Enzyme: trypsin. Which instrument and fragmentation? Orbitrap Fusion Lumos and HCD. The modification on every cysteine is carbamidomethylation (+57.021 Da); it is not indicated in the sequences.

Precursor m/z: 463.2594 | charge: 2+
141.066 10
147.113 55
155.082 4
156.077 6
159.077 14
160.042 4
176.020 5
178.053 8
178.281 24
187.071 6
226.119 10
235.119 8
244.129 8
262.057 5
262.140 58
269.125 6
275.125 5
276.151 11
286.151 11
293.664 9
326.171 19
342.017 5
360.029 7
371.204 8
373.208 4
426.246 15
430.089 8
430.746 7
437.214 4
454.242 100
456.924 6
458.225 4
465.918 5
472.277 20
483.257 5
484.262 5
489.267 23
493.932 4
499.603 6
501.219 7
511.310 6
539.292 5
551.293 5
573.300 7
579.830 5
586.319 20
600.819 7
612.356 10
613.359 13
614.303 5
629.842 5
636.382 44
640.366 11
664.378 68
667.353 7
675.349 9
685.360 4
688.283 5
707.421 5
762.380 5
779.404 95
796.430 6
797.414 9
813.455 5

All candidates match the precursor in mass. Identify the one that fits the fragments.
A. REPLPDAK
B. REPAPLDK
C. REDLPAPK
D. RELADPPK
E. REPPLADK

Option B.

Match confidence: 99%
What each peak is: 147.113 [y1+] | 262.140 [y2+] | 472.277 [y4+] | 640.366 [y6+] | 286.151 [b2+] | 454.242 [b4+] | 551.293 [b5+] | 276.151 [b5++] | 664.378 [b6+] | 779.404 [b7+] | 244.129 [y2-H2O+] | 269.125 [b2-NH3+] | 437.214 [b4-NH3+] | 762.380 [b7-NH3+] | 426.246 [a4+] | 636.382 [a6+] | 326.171 [int. PLD]